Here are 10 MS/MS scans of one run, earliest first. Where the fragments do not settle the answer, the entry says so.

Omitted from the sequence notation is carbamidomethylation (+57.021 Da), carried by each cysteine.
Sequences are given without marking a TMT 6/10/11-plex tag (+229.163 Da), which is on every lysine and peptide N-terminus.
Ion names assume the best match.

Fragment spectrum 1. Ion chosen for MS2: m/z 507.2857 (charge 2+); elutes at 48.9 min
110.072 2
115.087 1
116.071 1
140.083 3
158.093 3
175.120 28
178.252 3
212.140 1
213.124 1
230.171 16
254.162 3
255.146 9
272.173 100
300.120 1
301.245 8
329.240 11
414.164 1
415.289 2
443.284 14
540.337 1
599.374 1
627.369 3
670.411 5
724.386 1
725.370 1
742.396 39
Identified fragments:
ion	m/z
y1-NH3	158.093
y1	175.120
tag ion	230.171
y2-H2O	254.162
y2-NH3	255.146
y2	272.173
PSD internal	300.120
a1	301.245
b1	329.240
NPSD internal	414.164
a2	415.289
b2	443.284
b3	540.337
a4	599.374
b4	627.369
b5-H2O	724.386
b5-NH3	725.370
b5	742.396
Sequence: VNPSDPR (prob. 99%)
Modifications: only the fixed ones | Elemental formula: C40[13C]4H73N12[15N]O14 | Precursor error: +6.3 ppm | Taxon: Desulfitobacterium hafniense | Specificity: one end was not made by the enzyme

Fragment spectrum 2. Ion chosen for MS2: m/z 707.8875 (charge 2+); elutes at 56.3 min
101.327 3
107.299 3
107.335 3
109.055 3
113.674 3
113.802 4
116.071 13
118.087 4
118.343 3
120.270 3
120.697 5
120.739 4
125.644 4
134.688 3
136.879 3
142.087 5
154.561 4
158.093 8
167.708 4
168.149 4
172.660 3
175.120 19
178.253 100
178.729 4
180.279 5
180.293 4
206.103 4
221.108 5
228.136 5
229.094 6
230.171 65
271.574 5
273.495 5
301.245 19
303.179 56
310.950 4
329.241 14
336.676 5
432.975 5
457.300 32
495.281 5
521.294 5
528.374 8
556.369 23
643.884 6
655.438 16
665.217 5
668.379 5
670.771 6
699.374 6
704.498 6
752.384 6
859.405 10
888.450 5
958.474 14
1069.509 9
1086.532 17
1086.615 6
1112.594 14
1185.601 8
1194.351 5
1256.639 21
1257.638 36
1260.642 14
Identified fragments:
ion	m/z
y1-NH3	158.093
y1	175.120
tag ion	230.171
a1	301.245
y3	303.179
b1	329.241
b2	457.300
a3	528.374
b3	556.369
b4	655.438
precursor-NH3++	699.374
y8	859.405
y9	958.474
y10-NH3	1069.509
y10	1086.532
b8	1112.594
Sequence: VQVVNNNN[Deamidated]GAR (prob. 99%)
Modifications: deamidation on N8 | Elemental formula: C55[13C]4H100N19[15N]O20 | Precursor error: +5.5 ppm | Taxon: Desulfitobacterium hafniense

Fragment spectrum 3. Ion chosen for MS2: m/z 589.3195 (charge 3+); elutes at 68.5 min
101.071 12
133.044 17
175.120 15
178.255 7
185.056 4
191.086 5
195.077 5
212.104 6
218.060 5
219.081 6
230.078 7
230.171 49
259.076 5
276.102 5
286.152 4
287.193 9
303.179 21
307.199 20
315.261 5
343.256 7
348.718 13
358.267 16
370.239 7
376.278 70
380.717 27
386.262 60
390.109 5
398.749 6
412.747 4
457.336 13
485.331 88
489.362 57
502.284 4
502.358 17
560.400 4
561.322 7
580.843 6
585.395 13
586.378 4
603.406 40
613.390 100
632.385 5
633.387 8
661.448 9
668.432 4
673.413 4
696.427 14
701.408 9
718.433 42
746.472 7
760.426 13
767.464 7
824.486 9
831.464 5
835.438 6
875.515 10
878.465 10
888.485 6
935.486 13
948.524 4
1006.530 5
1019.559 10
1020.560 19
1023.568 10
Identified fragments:
ion	m/z
Imm-Q	101.071
Imm-C(cam)	133.044
M[Oxidation]A-CO internal	191.086
GC internal	218.060
M[Oxidation]A internal	219.081
N[Deamidated]N internal	230.078
tag ion	230.171
QM[Oxidation] internal	276.102
b1	287.193
a2	358.267
y1	376.278
b2	386.262
CN[Deamidated]N internal	390.109
a3	457.336
b3	485.331
y2	489.362
y3-H2O	585.395
y3-NH3	586.378
y3	603.406
b4	613.390
b5-CH4SO	696.427
y4-NH3	701.408
y4	718.433
b5	760.426
b6-CH4SO	767.464
b7-CH4SO	824.486
b6	831.464
y5	878.465
b7	888.485
y6	935.486
y7	1006.530
Sequence: GVVQM[Oxidation]AGCN[Deamidated]NLK (prob. 98%)
Modifications: oxidation on M5 and deamidation on N9 | Elemental formula: C68[13C]8H130N18[15N]2O23S2 | Precursor error: +5.6 ppm | Taxon: Desulfitobacterium hafniense

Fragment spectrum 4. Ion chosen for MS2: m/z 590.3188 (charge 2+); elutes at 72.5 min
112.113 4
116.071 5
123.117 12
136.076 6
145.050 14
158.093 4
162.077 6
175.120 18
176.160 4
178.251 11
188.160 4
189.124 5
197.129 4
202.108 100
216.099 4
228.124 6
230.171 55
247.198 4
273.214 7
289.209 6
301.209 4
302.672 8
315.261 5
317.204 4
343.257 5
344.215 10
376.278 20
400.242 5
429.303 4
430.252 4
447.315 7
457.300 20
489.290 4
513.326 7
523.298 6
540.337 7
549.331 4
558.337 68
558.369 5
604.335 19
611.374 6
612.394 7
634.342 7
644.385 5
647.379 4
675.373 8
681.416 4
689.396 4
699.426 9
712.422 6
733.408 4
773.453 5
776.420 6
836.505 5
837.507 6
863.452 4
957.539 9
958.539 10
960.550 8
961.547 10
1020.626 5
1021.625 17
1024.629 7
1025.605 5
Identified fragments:
ion	m/z
y2	189.124
tag ion	230.171
b1	344.215
a2	429.303
b2	457.300
b3-CH4SO	540.337
b3	604.335
b4-CH4SO	611.374
a4	647.379
b4	675.373
b5-CH4SO	712.422
b5	776.420
b6	863.452
Sequence: NLM[Oxidation]ATSQIG (prob. 85%)
Modifications: oxidation on M3 | Elemental formula: C46[13C]4H87N12[15N]O17S | Precursor error: +5.3 ppm | Taxon: Desulfitobacterium hafniense | Specificity: one end was not made by the enzyme

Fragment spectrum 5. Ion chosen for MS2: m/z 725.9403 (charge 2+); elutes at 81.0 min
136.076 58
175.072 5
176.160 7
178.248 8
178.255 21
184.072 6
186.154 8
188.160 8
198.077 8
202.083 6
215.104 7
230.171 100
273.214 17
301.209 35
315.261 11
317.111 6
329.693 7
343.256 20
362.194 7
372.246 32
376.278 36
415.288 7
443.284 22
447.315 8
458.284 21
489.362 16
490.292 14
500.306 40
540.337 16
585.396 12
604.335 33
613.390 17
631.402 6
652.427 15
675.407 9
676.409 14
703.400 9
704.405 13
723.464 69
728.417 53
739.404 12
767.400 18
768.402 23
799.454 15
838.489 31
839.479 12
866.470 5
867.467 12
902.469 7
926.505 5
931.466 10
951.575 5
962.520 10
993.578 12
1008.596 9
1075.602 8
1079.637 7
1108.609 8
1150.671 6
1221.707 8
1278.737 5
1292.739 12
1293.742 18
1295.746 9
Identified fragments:
ion	m/z
Imm-Y	136.076
tag ion	230.171
a1	273.214
b1	301.209
b2	372.246
y1	376.278
a3	415.288
b3	443.284
y2	489.362
b4	500.306
a5	585.396
b5	613.390
y3	652.427
y4	723.464
b6	728.417
b7	799.454
y5	838.489
y6	951.575
b8	962.520
y7	1008.596
b9	1075.602
y8	1079.637
y9	1150.671
Sequence: AAAGIN[Deamidated]AYLK (prob. 99%)
Modifications: deamidation on N6 | Elemental formula: C61[13C]8H113N13[15N]2O18 | Precursor error: +4.4 ppm | Taxon: Desulfitobacterium hafniense

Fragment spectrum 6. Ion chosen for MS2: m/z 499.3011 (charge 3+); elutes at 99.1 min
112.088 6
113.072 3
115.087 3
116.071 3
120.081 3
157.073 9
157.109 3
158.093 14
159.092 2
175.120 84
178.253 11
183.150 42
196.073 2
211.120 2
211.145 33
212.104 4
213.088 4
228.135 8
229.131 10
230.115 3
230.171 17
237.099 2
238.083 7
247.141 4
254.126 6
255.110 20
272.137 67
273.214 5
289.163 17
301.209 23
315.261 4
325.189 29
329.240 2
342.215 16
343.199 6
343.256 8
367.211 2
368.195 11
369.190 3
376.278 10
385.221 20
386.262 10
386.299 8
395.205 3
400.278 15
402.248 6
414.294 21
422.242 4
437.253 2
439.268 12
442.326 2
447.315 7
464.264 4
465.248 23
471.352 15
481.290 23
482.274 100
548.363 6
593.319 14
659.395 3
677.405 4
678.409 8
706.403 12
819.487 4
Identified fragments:
ion	m/z
tag ion	230.171
a1	315.261
b1	343.256
y1	376.278
y2	447.315
y3	548.363
b3	593.319
y4-H2O	659.395
y4	677.405
a4	678.409
b4	706.403
b5	819.487
Sequence: ISM[Dioxidation]LLETAK (prob. 40%)

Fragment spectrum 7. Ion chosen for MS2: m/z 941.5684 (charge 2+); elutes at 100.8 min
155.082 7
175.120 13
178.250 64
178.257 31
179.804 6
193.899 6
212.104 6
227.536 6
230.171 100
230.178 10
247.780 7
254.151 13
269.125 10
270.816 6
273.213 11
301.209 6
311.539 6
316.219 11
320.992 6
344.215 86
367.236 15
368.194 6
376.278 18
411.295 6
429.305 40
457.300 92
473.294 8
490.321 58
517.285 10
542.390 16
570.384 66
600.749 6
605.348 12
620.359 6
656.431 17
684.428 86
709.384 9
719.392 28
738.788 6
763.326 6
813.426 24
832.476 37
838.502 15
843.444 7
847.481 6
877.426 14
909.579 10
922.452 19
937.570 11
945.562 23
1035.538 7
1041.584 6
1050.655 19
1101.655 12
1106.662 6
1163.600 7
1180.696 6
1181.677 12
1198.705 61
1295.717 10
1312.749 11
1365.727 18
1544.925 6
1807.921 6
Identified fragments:
ion	m/z
PG internal	155.082
NP internal	212.104
tag ion	230.171
PGV internal	254.151
NPG internal	269.125
a1	316.219
b1	344.215
PGVI internal	367.236
NPGV internal	368.194
y1	376.278
a2	429.305
b2	457.300
y2-NH3	473.294
y2	490.321
a3	542.390
b3	570.384
y3	605.348
a4	656.431
b4	684.428
y4	719.392
y5	832.476
b6	838.502
a7	909.579
b7	937.570
y6	945.562
b8	1050.655
y8	1101.655
y9-H2O	1180.696
y9-NH3	1181.677
y9	1198.705
y10-NH3	1295.717
y10	1312.749
Sequence: NLLNPGVIINDNK (prob. 99%)
Modifications: only the fixed ones | Elemental formula: C78[13C]8H146N20[15N]2O24 | Precursor error: +7.1 ppm | Taxon: Desulfitobacterium hafniense | Specificity: one end was not made by the enzyme

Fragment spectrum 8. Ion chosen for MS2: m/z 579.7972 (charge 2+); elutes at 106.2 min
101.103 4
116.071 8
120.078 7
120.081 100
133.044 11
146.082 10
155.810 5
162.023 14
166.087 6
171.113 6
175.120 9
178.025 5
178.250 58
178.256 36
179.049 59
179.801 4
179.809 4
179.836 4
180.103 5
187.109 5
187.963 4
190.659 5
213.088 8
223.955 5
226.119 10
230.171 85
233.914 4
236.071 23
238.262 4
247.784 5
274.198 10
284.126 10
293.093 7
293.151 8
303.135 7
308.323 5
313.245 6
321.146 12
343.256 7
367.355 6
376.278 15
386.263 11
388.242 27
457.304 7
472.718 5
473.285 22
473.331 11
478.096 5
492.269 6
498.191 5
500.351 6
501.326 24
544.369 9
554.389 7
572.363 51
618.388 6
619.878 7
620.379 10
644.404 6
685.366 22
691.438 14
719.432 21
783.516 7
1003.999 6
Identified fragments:
ion	m/z
Imm-F	120.081
Imm-C(cam)	133.044
y1	179.049
tag ion	230.171
y2	236.071
y3	293.093
b2	388.242
a3	473.331
b3	501.326
a4	544.369
b4	572.363
a5	691.438
b5	719.432
Sequence: GTIAFFGGC (prob. 99%)
Modifications: only the fixed ones | Elemental formula: C50[13C]4H80N11[15N]O14S | Precursor error: +4.9 ppm | Taxon: Desulfitobacterium hafniense | Specificity: one end was not made by the enzyme

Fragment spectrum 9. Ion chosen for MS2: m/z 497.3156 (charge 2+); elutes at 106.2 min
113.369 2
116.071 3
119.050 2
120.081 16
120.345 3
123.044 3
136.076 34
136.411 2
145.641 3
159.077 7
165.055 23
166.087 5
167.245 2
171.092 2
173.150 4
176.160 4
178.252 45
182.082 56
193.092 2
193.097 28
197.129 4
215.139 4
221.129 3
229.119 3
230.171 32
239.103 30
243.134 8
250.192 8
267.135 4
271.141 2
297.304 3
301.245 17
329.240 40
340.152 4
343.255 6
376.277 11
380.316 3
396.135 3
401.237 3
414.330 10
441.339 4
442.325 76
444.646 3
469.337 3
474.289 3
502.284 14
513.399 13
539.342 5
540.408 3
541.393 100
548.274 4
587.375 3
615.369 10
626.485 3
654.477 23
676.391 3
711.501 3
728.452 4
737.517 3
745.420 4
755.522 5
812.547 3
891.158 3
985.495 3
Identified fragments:
ion	m/z
Imm-Y	136.076
TG internal	159.077
y1	182.082
IT-H2O internal	197.129
IT internal	215.139
tag ion	230.171
y2	239.103
a1	301.245
b1	329.240
y3	340.152
a2	414.330
b2	442.325
a3	513.399
b3	541.393
a4	626.485
b4	654.477
b5-H2O	737.517
b5	755.522
b6	812.547
Sequence: VIVITGY (prob. 98%)
Modifications: only the fixed ones | Elemental formula: C45[13C]4H81N8[15N]O12 | Precursor error: +5.8 ppm | Taxon: Desulfitobacterium hafniense | Specificity: one end was not made by the enzyme

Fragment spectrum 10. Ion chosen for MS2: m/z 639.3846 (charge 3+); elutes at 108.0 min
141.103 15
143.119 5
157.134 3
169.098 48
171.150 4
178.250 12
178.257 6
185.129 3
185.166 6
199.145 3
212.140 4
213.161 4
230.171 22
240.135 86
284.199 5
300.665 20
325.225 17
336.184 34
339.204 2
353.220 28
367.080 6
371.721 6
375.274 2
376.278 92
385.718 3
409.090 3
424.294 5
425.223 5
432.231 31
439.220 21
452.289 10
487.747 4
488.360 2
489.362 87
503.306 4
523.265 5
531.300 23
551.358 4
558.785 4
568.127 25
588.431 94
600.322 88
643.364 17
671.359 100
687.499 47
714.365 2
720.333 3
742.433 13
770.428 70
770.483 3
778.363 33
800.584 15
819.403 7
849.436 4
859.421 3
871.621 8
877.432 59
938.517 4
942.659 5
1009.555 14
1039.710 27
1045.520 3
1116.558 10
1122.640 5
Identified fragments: nothing assigned
Sequence: unidentified

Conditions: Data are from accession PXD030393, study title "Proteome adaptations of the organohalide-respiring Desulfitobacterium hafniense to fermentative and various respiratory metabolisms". Taxonomy: Desulfitobacterium hafniense DCB-2. Recorded for this sample: strain: DCB-2; material: cells; extract: OFF-Gel peptide fraction; fraction: 06. Protein cleavage by trypsin. The measurements used Orbitrap Fusion Lumos as the mass spectrometer and HCD for fragmentation.